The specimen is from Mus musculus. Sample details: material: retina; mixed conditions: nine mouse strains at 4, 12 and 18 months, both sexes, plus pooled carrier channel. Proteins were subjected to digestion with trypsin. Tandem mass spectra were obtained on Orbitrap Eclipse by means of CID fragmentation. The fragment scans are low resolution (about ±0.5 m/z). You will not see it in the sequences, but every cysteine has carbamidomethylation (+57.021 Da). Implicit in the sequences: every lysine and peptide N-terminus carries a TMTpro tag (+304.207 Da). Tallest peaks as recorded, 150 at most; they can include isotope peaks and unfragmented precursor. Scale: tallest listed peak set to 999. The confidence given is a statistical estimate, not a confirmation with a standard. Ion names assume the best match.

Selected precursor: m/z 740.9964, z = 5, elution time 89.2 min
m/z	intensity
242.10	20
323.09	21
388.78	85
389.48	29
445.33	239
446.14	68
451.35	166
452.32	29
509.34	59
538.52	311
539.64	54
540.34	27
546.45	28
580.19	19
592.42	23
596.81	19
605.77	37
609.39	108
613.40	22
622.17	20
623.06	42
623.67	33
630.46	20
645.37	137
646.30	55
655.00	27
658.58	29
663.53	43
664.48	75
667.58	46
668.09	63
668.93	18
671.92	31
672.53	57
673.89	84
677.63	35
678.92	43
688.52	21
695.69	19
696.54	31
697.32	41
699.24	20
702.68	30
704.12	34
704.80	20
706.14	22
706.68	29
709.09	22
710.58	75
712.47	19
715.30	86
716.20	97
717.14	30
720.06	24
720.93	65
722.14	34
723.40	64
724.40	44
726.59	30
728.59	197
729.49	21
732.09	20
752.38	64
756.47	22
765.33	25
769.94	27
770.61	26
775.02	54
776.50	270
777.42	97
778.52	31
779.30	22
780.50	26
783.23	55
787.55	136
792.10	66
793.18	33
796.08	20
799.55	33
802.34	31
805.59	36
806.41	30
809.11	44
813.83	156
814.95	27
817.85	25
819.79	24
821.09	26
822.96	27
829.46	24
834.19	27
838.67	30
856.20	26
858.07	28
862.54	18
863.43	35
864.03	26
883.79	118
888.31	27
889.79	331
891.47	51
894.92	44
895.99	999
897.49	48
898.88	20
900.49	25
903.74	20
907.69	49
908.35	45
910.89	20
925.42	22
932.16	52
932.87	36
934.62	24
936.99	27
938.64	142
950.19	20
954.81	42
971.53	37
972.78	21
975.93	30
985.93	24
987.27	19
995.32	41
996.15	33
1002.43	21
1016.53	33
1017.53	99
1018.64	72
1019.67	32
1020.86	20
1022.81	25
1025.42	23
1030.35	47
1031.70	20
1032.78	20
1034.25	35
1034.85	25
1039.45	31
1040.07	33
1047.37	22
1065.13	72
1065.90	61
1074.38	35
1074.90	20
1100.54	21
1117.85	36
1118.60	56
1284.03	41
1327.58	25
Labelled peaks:
- y1, 451.35
- y2, 538.52
- y3, 609.39
- y4, 696.54
- y15^2+, 895.99
- y18^3+, 715.30
- y24^3+, 938.64
- b2, 546.45
- b3, 645.37
- b4, 776.50
- b4^2+, 388.78
- b5^2+, 445.33
- b6, 1017.53
- b5 or y23-H2O^3+, 889.79
- y1 13C, 452.32
- y2 13C, 539.64
- b3 13C, 646.30
- b4 13C, 777.42
- b6 13C, 1018.64
Ranking:
#1 LQVMIQPSEDIVRPENGPEQPQAGSSASK | almost certain
Modifications: only the fixed ones | Chemical formula: C146[13C]14H264N40[15N]4O53S | Calculated monoisotopic mass: 3699.9387 Da | Cleavages seen: 11 of 28 | From protein: Sodium- and chloride-dependent GABA transporter 1 (Slc6a1, P31648) | Residues: 567-595 | Taxon: Mus musculus | Measured neutral mass: 3699.946 Da